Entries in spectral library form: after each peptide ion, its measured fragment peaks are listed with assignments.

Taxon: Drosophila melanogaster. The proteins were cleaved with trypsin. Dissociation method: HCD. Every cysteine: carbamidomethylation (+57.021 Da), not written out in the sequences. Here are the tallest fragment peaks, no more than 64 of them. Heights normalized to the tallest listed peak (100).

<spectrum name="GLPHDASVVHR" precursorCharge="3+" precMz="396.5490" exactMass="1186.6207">
<mz>101.0716 102.0557 110.0721 115.0874 120.0815 129.1029 130.0868 136.0762 140.0712 141.0664 143.1185 147.1134 156.5932 159.0771 166.0619 171.1134 175.1196 185.0930 187.0719 187.1447 199.1083 199.1810 201.1241 206.1273 207.1249 210.7771 210.7905 210.7991 210.8076 215.1399 227.1761 235.1199 253.0940 303.3893 312.1789 339.8468 350.1473 374.2403 387.2300 402.2843 411.2479 421.1832 444.7432 460.7402 465.7321 480.2610 490.2059 505.2818 508.2175 509.2673 510.3161 531.3268 549.3170 589.2758 597.3497 607.2846 642.3453 660.3701 668.3870 678.3180 773.4523 783.4150 791.4222 888.4811</mz>
<int>7 6 45 8 8 31 13 8 25 12 100 20 7 43 22 24 37 12 20 9 6 7 18 10 14 30 8 10 7 6 13 49 16 6 44 6 10 6 7 10 59 7 21 34 9 8 9 7 12 9 13 24 9 9 14 9 13 27 27 8 7 61 6 8</int>
<label>"" "" "imm. H" "" "" "" "" "" "" "internal AS-H2O" "a2" "" "y2^2+" "internal AS" "" "b2" "y1" "" "internal DA" "" "" "" "" "y3^2+" "internal PH-CO" "" "" "" "" "" "" "internal PH" "internal HD" "" "y2" "y9^3+" "internal PHD" "" "" "" "y3" "internal PHDA" "" "y8^2+" "" "" "" "" "internal PHDAS" "y9^2+" "y4" "" "" "" "y5" "internal PHDASV" "" "" "y6" "b7" "" "y7" "" ""</label>
</spectrum>
Confidence: firm, 99%

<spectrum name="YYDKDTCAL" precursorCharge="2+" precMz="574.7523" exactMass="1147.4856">
<mz>101.0718 112.0876 119.0499 129.1030 130.0869 132.1025 133.0435 133.0615 133.0865 136.0763 147.1135 157.1344 158.0931 175.1197 177.1128 199.1815 203.1399 210.5094 215.1151 221.1290 229.1015 232.0758 232.1414 244.1300 257.0964 260.1977 299.1401 300.1928 303.3993 317.2195 327.1353 330.1425 359.1035 371.2291 377.1142 418.2673 442.1658 445.2906 448.1509 477.2315 546.3380 556.3278 557.3137 561.2356 592.2426 620.2363 625.8414 626.8462 675.3806 675.8801 676.3831 685.2830 691.2726 707.3414 783.3039 786.3320 786.3912 804.3613 822.3685 854.3408 855.3511 946.3622 985.4327 1017.4017</mz>
<int>6 3 4 13 7 21 7 4 14 100 12 3 6 8 4 4 11 17 3 4 5 4 77 5 3 5 45 3 5 3 7 5 3 6 4 3 3 3 4 3 7 3 7 3 3 5 4 5 7 10 11 3 6 4 3 3 3 3 22 3 5 6 8 4</int>
<label>"" "" "" "" "" "y1" "imm. C(cam)" "" "" "imm. Y" "" "" "" "" "" "" "y2" "" "" "" "" "internal CA" "" "internal DK" "" "" "a2" "" "" "" "b2" "" "internal DTC-H2O" "" "internal DTC" "" "b3" "" "internal DTCA" "" "" "" "" "y5-H2O" "" "" "" "" "" "" "" "b5" "" "y6" "" "b6" "" "y7-H2O" "y7" "" "" "b7" "y8" "b8"</label>
</spectrum>
Confidence: firm, 99%